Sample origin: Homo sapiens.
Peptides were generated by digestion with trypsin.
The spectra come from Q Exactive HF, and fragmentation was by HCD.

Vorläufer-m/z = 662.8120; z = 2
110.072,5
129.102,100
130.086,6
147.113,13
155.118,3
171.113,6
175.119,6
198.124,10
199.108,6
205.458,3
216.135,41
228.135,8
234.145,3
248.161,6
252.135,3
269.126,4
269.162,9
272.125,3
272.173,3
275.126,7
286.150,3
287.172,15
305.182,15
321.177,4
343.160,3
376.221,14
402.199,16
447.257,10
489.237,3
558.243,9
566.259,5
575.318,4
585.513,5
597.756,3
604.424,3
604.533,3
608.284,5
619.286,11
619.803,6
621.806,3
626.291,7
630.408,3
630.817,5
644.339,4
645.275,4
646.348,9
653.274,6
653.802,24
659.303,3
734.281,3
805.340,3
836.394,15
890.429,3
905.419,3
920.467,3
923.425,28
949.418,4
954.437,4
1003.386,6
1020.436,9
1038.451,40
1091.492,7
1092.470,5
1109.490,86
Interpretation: SKADSC[+71.0371]SQAAGTK
Conf.: 75%
Measured neutral mass: 1323.609 Da
Annotated peaks: y1-H2O at 129.102; y1-NH3 at 130.086; y1 at 147.113; b2-H2O at 198.124; b2-NH3 at 199.108; b2 at 216.135; y2 at 248.161; b3-H2O at 269.162; b3 at 287.172; y3 at 305.182; y4 at 376.221; b4 at 402.199; y5 at 447.257; y6 at 575.318; y7-H2O at 644.339; prec-H2O++ at 653.802; y8 at 836.394; y9-H2O at 905.419; y9 at 923.425; b10 at 1020.436; y10 at 1038.451; y11-NH3 at 1092.470; y11 at 1109.490